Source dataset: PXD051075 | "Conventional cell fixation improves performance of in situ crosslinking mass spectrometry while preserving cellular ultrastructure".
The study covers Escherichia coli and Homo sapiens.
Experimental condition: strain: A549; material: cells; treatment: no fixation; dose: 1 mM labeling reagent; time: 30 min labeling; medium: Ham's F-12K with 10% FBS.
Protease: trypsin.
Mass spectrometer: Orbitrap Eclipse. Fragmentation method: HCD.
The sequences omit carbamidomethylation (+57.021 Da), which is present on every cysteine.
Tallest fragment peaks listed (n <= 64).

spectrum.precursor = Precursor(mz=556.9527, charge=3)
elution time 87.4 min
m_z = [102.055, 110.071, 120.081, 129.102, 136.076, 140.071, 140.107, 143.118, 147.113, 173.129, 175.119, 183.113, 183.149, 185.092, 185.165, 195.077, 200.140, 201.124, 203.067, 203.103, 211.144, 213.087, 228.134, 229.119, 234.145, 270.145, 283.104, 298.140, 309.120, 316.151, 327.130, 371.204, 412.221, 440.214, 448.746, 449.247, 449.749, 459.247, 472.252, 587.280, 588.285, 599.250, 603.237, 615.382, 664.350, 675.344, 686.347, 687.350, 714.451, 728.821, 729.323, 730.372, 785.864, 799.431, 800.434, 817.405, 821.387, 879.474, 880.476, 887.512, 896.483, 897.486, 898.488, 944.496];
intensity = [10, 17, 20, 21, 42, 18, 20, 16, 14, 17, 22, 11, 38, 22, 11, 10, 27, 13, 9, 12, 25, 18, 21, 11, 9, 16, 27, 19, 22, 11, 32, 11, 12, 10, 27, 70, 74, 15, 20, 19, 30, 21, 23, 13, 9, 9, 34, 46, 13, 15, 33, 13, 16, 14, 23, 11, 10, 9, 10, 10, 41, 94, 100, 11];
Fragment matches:
147.113 → y1 +K
234.145 → y2 +S
371.204 → y3 +H
472.252 → y4 +T
587.280 → y5 +D
686.347 → y6 +V
799.431 → y7 +L
896.483 → y8 +P
448.746 → y8++
129.102 → y1-H2O
213.087 → b2-H2O
327.130 → b3-H2O
440.214 → b4-H2O
102.055 → a1
203.103 → a2
298.140 → internal LDS-H2O
316.151 → internal LDS
110.071 → immonium H
Putative peptide: ETNLDSLPLVDTHSK (0.99)
PTMs: none
Chemical formula: C71H117N19O27
Error: -0.2 ppm
Explained intensity: 23%
Source protein: Vimentin (VIM, P08670)
Neutral mass: 1667.836 Da
Order not shown by the fragments: E1-L7